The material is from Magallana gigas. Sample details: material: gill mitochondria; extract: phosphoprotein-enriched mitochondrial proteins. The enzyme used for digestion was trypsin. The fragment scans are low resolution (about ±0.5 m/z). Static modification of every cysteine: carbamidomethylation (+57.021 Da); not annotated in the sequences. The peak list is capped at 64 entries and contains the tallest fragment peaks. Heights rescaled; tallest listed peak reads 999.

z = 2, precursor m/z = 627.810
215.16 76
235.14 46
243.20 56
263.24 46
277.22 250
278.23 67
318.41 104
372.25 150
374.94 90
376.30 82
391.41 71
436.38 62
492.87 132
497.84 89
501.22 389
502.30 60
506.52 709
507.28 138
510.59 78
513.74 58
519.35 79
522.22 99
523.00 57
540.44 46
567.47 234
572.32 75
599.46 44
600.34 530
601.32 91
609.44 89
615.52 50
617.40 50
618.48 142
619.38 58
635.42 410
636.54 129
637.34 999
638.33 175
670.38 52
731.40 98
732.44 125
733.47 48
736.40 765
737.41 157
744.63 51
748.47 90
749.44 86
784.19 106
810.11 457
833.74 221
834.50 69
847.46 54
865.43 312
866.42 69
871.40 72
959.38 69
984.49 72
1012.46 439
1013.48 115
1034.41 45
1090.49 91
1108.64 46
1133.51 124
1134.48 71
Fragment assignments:
ion	m/z
a(2)	215.16
b(2)	243.20
y(2)	278.23
b(3)-H2O	372.25
y(3)	391.41
y(8)-H2O 2+	497.84
b(4)-H2O	501.22
b(4)-H2O isotope	502.30
y(8) 2+ or y(4)	506.52
b(4)	519.35
b(5)-H2O	600.34
b(5)-H2O isotope	601.32
y(5)	637.34
y(5) isotope	638.33
b(6)-H2O	731.40
y(6)	736.40
y(6) isotope	737.41
y(7)-H2O	847.46
y(7)	865.43
y(7) isotope	866.42
y(8)	1012.46
y(8) isotope	1013.48
b(9)-H2O	1090.49
Peptide candidates:
1. EIFEVMDLMK, 99%
Modified residues: none
Intensity explained: 56%
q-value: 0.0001